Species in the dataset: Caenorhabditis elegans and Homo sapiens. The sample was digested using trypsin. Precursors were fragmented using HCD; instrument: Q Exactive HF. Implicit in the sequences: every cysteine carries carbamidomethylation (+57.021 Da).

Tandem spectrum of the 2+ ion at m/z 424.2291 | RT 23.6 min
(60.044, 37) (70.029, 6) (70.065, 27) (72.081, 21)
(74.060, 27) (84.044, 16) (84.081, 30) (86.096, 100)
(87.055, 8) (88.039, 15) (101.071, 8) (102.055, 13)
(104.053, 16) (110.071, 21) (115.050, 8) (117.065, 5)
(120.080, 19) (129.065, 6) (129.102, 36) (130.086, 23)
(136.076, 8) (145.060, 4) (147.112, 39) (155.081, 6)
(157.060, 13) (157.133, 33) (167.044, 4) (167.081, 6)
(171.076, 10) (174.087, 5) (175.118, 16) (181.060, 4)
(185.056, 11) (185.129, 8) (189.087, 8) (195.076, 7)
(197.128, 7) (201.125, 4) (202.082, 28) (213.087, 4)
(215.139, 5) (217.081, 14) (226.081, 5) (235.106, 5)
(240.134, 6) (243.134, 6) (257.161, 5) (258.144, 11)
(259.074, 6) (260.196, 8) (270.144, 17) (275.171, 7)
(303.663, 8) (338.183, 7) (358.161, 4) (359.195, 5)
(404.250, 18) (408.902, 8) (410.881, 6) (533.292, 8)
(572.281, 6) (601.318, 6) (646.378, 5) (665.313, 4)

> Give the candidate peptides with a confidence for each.
SNLEGSLK (confidence 99%)

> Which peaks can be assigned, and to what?
m/z 60.044: a_1
m/z 84.044: E-H2O immonium
m/z 84.081: K-NH3 immonium
m/z 86.096: L/I immonium
m/z 87.055: N immonium
m/z 102.055: E immonium
m/z 129.102: y_1-H2O
m/z 130.086: y_1-NH3
m/z 147.112: y_1
m/z 174.087: a_2
m/z 185.056: b_2-NH3
m/z 202.082: b_2
m/z 258.144: y_5-H2O++
m/z 260.196: y_2
m/z 404.250: y_4
m/z 533.292: y_5
m/z 646.378: y_6

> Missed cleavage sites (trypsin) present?
Count: 0.

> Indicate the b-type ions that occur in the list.
b2.